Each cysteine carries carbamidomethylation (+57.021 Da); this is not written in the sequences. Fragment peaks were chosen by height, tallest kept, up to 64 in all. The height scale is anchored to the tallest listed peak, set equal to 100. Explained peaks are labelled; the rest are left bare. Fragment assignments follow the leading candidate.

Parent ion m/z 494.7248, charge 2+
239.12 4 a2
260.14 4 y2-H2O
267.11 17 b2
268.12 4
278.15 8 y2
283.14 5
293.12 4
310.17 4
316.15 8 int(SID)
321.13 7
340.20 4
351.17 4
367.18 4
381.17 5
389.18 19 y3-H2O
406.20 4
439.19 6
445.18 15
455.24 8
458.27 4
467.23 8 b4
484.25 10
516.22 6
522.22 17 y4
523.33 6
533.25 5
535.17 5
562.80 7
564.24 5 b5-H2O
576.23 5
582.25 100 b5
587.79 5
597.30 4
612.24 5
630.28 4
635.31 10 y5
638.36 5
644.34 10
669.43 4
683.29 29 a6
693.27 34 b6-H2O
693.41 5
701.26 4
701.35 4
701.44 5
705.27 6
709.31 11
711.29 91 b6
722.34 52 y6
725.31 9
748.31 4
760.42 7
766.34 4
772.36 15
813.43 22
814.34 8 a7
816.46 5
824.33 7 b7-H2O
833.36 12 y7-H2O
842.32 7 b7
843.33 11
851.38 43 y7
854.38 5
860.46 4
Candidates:
1. HESIDEMK [good]
Molecular formula: C40H65N11O16S
Precursor mass error: +1.9 ppm
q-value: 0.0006
Precursor neutral mass: 987.435 Da

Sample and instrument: Digestion protease: trypsin. Measurements were performed with timsTOF Pro as the instrument.